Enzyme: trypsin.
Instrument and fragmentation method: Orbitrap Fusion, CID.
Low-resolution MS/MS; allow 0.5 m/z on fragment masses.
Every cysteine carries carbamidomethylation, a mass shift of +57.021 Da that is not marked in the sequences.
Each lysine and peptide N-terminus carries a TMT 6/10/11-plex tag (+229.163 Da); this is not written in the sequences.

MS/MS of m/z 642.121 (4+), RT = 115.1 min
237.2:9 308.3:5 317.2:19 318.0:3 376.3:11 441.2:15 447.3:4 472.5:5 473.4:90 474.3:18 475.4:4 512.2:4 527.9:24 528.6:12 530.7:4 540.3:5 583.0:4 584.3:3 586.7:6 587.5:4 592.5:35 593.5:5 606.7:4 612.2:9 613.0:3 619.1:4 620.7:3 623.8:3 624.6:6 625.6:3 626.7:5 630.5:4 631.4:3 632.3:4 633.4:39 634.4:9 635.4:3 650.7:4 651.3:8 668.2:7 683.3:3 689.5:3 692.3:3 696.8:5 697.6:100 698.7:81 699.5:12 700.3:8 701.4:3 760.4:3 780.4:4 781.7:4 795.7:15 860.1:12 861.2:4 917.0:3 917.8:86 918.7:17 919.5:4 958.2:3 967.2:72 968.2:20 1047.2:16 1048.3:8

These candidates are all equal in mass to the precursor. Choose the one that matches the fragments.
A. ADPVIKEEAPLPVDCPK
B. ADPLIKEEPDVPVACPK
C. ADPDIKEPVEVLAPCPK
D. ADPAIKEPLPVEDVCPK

D, namely ADPAIKEPLPVEDVCPK. Count the b and y ions that match: 12 for A, 10 for B, 8 for C and 17 for D.

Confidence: very high, 99%
Identified fragments:
y2++	237.2
y3++	317.2
y1+	376.3
y2+	473.4
y2+ isotope	474.3
b6++	527.9
b4+	584.3
b7++	592.5
y3+	633.4
y3+ isotope	634.4
b9++ or b5+	697.6
b11++	795.7
b12++	860.1
b13++	917.8
b14++	967.2
b15++	1047.2